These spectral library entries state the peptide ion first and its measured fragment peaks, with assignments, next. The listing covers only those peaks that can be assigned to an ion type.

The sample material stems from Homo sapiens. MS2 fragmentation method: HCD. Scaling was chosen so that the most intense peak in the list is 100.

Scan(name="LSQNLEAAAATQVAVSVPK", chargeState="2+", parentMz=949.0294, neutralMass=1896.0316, peak_list=[(129.10,13.7,"y1-H2O"),(228.13,15.4,"internal-NL"),(243.11,8.2,"internal-QN"),(244.17,60.8,"y2"),(311.17,18.4,"b3-H2O"),(329.18,8.6,"b3"),(330.14,16.7,"internal-SQN"),(425.22,8.0,"b4-H2O"),(426.20,8.8,"b4-NH3"),(430.27,42.8,"y4"),(443.23,41.6,"b4"),(539.28,18.8,"b5-NH3"),(556.32,25.3,"b5"),(600.37,22.0,"y6"),(668.33,18.5,"b6-NH3"),(685.36,7.8,"b6"),(756.40,8.7,"b7"),(809.43,7.3,"b8-H2O"),(928.56,33.5,"y9"),(999.59,57.3,"y10"),(1070.63,73.0,"y11"),(1141.67,71.2,"y12"),(1212.70,100.0,"y13"),(1341.74,77.1,"y14"),(1454.82,8.1,"y15")])
Estimated confidence: very strong, 99%

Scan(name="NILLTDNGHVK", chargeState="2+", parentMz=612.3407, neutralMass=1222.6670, peak_list=[(110.07,3.3,"Imm-H"),(199.18,7.6,"internal-IL-CO"),(200.14,100.0,"a2"),(227.18,3.4,"internal-IL"),(228.13,36.2,"b2"),(237.13,3.6,"internal-HV"),(246.18,2.3,"y2"),(309.13,3.8,"internal-NGH"),(323.21,5.0,"b3-H2O"),(324.19,4.1,"b3-NH3"),(341.22,23.9,"b3"),(383.24,3.8,"y3"),(408.20,2.8,"internal-NGHV"),(424.16,2.1,"internal-DNGH"),(440.26,3.5,"y4"),(537.28,2.4,"y5-NH3"),(554.30,14.3,"y5"),(669.33,7.0,"y6"),(770.38,21.0,"y7"),(865.45,3.1,"y8-H2O"),(883.46,16.6,"y8"),(978.53,3.1,"y9-H2O"),(979.53,3.3,"y9-H2O 13C"),(996.55,18.9,"y9")])
Estimated confidence: very strong, 99%

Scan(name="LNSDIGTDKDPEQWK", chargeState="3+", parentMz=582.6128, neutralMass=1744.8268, peak_list=[(129.10,35.3,"y1-H2O"),(130.09,10.2,"y1-NH3"),(147.11,15.0,"y1"),(159.09,16.5,"Imm-W"),(202.08,10.6,"internal-NS"),(211.11,19.7,"b2-NH3"),(228.13,28.4,"b2"),(333.19,24.7,"y2"),(413.16,17.7,"b4-NH3"),(461.25,10.1,"y3"),(602.28,41.0,"y10++"),(658.82,35.4,"y11++"),(687.34,100.0,"y5"),(716.34,12.3,"y12++"),(759.85,60.1,"y13++"),(802.37,15.1,"y6"),(807.87,10.1,"y14-H2O++"),(808.36,29.8,"y14-NH3++"),(816.87,46.3,"y14++"),(817.37,52.0,"y14++ 13C"),(1045.49,9.8,"y8"),(1203.56,21.7,"y10")])
Estimated confidence: very strong, 99%